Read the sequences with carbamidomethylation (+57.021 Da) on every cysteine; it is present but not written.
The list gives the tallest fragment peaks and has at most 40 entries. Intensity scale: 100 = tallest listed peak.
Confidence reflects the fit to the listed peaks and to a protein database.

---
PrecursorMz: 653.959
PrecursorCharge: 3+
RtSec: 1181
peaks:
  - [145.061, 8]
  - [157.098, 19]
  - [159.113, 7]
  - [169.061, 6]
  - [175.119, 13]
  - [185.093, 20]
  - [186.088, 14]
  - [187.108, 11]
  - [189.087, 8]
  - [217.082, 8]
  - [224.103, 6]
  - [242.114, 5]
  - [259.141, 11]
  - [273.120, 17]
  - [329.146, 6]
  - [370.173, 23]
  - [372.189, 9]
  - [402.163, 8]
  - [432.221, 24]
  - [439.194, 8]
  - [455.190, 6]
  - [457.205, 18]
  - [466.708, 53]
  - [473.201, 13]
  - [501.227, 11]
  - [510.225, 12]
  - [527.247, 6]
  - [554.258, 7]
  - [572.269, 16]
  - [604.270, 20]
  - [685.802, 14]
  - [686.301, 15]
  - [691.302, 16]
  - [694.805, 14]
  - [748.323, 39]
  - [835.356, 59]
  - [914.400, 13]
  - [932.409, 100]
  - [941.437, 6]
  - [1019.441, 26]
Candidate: VSGQEAPSGQSPSGSGDQER
How sure: 99%
Modified residues: none; Monoisotopic mass: 1958.8566 Da; Bonds covered: 12 of 19; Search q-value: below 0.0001; Protein: N-terminal amino-acid N(alpha)-acetyltransferase NatA (NAA10, A0A671XQ41); Neutral mass: 1958.855 Da
Fragment annotation: y1 +R 175.119, y3 +QE 432.221, y5 +GD 604.270, y6 +S 691.302, y7 +G 748.323, y8 +S 835.356, y9 +P 932.409, y9(2+) 466.708, y10 +S 1019.441, y10(2+) 510.225, y14(2+) 694.805, b2 +VS 187.108, b4 +GQ 372.189, b5 +E 501.227, b6 +A 572.269, b10 941.437, y9-H2O 914.400, y14-H2O(2+) 685.802, b6-H2O 554.258, a2 159.113, SG internal 145.061, PS-CO internal 157.098, PS internal 185.093, GQ internal 186.088, PSG-H2O internal 224.103, PSG internal 242.114, SGQ internal 273.120, QEA internal 329.146, PSGQ internal 370.173, SGQE internal 402.163, PSGQS internal 457.205, y14-H2O(2+) 13C 686.301

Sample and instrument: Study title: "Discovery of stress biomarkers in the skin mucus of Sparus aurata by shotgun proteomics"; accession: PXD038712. Derived from Sparus aurata. The sample: material: skin mucus; treatment: hypoxia. Digested with trypsin. Instrument = Q Exactive.